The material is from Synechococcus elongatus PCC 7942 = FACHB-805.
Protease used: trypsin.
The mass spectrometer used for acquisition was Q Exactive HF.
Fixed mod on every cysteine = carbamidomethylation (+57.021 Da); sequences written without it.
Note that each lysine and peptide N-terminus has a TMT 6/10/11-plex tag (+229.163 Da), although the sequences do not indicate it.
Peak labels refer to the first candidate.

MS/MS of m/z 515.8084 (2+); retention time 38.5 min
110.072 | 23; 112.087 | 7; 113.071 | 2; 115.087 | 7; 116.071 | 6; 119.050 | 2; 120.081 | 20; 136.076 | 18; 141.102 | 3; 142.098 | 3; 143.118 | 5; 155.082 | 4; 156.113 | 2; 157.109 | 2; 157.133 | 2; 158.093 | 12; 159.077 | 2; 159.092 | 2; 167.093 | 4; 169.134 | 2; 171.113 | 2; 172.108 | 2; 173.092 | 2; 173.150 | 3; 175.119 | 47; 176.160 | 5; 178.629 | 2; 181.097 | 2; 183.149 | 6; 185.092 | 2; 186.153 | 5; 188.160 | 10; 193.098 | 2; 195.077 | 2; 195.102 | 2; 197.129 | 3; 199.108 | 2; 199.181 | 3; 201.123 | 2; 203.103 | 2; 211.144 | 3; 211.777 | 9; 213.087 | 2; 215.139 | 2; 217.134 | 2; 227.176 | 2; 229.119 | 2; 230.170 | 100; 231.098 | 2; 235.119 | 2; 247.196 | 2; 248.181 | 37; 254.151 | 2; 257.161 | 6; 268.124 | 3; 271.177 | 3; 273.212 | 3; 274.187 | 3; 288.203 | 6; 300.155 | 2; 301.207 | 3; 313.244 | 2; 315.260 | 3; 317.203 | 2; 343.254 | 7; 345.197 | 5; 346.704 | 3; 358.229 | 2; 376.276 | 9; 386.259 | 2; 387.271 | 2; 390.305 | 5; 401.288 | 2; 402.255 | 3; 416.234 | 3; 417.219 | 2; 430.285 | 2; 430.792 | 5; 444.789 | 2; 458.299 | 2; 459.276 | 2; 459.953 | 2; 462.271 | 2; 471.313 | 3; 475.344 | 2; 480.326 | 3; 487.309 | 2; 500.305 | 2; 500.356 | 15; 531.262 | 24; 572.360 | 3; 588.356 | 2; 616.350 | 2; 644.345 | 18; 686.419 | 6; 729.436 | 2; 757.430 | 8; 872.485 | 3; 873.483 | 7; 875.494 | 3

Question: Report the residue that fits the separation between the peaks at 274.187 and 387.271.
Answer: The spacing of 113.084 matches leucine or isoleucine (L/I), whose residue mass is 113.084.

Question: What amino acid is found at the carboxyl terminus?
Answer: Residue: arginine (R).

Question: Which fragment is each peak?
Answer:
- intact tag, 230.17
- y1, 175.12
- b3, 531.26
- b4, 644.35
- y4, 500.36
- y1-NH3, 158.09
- b5, 757.43
- immonium R-NH3, 112.09
- y6, 686.42
- y2-NH3, 257.16
- b1, 345.20
- y2, 274.19
- b2, 416.23
- internal-ADL, 300.16
- y1-H2O, 157.11
- a1, 317.20
- a5, 729.44
- y3, 387.27
- a4, 616.35

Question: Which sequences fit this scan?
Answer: DADLIVR 0.99

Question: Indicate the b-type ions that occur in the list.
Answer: b1, b2, b3, b4 and b5.